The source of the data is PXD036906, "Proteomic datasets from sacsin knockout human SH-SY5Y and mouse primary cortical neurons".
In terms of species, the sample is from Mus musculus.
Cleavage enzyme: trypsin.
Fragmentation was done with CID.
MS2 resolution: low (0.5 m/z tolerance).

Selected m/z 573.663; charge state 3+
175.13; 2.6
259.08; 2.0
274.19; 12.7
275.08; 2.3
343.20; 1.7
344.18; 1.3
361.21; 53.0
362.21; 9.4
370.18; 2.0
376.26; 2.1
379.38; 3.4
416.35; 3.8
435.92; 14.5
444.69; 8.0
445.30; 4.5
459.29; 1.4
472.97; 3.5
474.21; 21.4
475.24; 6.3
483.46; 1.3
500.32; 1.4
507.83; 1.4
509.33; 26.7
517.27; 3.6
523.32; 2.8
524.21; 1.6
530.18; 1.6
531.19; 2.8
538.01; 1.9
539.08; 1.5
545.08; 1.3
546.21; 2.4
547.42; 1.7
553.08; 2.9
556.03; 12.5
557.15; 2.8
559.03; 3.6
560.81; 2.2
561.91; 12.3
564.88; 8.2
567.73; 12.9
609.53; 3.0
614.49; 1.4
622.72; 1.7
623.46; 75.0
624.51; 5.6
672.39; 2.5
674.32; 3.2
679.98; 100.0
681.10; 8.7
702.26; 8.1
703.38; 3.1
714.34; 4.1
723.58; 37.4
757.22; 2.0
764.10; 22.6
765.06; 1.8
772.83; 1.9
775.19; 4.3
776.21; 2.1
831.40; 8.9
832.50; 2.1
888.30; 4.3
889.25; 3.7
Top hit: [+229.1629]-TELTTLEEVLSVR
P(correct): 99%
Modifications: a TMT 6/10/11-plex tag on the N-terminus
Chemical formula: C72[13C]4H132N17[15N]O26
Theoretical neutral mass: 1717.9665 Da
Cleavages seen: 8 of 12
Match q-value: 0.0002
What each peak is: y1 at 175.13; y2 at 274.19; y3 at 361.21; y4 at 474.21; y6 at 702.26; y7 at 831.40; y7++ at 416.35; y8++ at 472.97; y9++ at 523.32; b4 at 674.32; b6 at 888.30; b6++ at 444.69; b7++ at 509.33; b9++ at 623.46; b10++ at 679.98; b11++ at 723.58; b6-H2O++ at 435.92; b12-H2O++ at 764.10; b8-H2O++ or y10-H2O++ at 564.88; precursor-H2O+++ at 567.73; y3 M+1 at 362.21; y4 M+1 at 475.24; y6 M+1 at 703.38; y7 M+1 at 832.50